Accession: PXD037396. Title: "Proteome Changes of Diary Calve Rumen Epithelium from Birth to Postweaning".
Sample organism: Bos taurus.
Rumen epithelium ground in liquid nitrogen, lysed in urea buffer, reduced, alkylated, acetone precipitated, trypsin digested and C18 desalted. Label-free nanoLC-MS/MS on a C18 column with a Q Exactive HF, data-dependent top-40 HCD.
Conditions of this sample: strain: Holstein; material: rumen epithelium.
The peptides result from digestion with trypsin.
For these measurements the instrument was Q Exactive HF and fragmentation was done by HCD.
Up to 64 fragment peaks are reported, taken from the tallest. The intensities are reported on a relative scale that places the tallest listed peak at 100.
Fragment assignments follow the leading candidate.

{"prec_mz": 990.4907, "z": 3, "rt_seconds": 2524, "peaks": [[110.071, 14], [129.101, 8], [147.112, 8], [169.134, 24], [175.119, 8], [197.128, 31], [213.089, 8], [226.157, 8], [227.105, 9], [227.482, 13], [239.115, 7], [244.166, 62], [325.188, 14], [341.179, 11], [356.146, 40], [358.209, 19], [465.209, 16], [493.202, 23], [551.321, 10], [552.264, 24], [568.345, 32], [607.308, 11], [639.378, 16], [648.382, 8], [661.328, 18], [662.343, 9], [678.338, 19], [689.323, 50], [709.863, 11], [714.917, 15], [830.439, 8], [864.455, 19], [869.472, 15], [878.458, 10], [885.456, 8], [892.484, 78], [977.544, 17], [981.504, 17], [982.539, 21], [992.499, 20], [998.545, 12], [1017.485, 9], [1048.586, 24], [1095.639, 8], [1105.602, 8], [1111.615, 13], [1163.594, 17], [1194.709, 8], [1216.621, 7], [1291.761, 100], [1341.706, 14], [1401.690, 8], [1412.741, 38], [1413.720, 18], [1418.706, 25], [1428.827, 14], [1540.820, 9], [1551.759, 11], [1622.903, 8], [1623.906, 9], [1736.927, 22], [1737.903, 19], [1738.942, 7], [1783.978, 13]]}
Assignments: 147.112 (y1), 607.308 (y6), 678.338 (y7), 878.458 (y9), 992.499 (y10), 1105.602 (y11), 1418.706 (y14), 709.863 (y14++), 648.382 (b6), 864.455 (b8), 977.544 (b9), 1048.586 (b10), 661.328 (b13++), 1551.759 (b15), 129.101 (y1-H2O), 1401.690 (y14-NH3), 1216.621 (b24-H2O++), 110.071 (immonium H)
Suggested sequence: HGIILNSEIATN(deam)GETPDTLNSIASQGSTK (85%)
PTMs: deamidation on N12 | Calculated mass: 2968.4625 Da | Bonds covered: 12 of 28 | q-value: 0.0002 | Protein match: LRR binding FLII interacting protein 1 (LRRFIP1, A0A3Q1MHP5) | Taxon: Bos taurus